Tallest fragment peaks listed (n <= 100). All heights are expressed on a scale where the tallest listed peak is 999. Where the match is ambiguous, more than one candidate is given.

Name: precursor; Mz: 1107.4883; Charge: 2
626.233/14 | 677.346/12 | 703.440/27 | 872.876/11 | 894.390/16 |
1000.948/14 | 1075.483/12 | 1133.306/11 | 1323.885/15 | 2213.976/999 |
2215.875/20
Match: VDHC[Carbamidomethyl]NTM[Oxidation]SYQSGDATILASK
Chance of being right: 60%
Measured neutral mass: 2212.962 Da
Marked peaks:
- b5, 626.233
- y7, 703.440
- precursor, 2213.976

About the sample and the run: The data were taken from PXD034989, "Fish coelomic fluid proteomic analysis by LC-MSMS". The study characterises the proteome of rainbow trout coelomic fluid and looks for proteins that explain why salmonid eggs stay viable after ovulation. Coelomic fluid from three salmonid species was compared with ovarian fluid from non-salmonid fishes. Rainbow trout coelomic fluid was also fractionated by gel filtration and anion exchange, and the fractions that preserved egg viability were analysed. The protease here was trypsin. Mass spectrometer: timsTOF Pro.